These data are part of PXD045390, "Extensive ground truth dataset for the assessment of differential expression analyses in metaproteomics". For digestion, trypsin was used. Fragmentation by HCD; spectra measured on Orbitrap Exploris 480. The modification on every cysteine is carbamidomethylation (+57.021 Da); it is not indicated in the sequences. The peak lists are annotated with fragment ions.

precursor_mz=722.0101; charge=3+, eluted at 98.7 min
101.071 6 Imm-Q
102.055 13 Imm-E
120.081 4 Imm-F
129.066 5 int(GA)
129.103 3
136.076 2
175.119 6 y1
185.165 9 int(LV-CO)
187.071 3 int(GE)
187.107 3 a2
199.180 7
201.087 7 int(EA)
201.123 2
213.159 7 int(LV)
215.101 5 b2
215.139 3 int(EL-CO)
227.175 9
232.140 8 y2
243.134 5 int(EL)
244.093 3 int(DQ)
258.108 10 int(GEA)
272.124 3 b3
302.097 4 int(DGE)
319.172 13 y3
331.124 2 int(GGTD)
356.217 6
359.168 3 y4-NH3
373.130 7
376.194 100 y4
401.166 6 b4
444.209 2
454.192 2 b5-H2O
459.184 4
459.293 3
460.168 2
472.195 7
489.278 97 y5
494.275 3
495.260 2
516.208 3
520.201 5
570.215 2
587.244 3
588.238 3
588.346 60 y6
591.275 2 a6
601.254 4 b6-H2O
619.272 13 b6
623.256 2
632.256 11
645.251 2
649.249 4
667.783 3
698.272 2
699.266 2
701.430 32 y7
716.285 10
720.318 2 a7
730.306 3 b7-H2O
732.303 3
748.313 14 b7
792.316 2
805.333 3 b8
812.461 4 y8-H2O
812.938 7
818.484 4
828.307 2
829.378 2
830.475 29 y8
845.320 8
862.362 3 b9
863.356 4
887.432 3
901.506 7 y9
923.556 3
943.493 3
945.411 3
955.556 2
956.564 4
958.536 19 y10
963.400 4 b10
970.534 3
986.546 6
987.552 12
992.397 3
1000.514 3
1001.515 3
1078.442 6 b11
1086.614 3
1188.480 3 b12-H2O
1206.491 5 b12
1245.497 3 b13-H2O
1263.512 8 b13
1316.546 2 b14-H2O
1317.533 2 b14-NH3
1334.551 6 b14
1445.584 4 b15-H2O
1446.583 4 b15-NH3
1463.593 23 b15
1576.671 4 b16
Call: VDGEAFEGGTDQGAELVLGSGR
P(correct): 99%
Modified residues: none
Elemental formula: C90H142N26O36
Precursor error: +0.2 ppm
Explained intensity: 75%
Cleavages seen: 19 of 21
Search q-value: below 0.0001
Neutral mass: 2163.008 Da
Order taken from the database: V1-D2, A5-F6